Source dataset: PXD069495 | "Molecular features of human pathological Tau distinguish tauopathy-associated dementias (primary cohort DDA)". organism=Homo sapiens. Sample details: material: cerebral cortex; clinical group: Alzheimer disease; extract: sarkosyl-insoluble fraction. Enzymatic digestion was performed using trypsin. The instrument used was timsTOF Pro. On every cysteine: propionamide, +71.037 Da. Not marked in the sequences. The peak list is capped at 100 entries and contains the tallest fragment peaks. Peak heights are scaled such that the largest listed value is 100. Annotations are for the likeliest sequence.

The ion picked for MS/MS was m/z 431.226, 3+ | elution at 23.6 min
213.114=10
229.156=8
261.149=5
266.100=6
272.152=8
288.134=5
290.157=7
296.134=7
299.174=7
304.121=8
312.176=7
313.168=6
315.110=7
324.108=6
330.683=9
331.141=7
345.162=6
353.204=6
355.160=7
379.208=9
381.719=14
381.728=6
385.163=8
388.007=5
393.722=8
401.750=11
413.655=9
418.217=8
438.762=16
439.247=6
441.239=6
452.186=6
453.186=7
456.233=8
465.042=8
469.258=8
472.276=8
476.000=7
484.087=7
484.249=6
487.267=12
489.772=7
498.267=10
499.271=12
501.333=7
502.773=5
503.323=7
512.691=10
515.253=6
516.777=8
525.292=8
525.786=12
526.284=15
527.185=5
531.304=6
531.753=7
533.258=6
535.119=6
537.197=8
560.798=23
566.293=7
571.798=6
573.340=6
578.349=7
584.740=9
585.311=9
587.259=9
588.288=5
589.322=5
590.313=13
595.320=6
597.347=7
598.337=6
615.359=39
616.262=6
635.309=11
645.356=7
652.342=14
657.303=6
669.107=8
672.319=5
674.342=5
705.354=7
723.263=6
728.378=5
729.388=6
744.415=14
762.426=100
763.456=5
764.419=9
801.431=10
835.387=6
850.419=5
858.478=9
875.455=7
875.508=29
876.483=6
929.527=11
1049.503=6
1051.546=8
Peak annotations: {"299.174": "y(5)-H2O++", "381.719": "y(6)++", "516.777": "y(8)-NH3++", "525.292": "y(8)++", "531.304": "int(LFNR)", "560.798": "y(9)++", "589.322": "y(10)++", "597.347": "y(5)-H2O", "598.337": "y(5)-NH3", "615.359": "y(5)", "744.415": "y(6)-H2O", "762.426": "y(6)", "858.478": "y(7)-NH3", "875.508": "y(7)"}
Best candidate: GGGACLFNRPTK - almost certain
Calculated mass: 1290.6503 Da
Matched intensity: 30%
Bond coverage: 6 of 11
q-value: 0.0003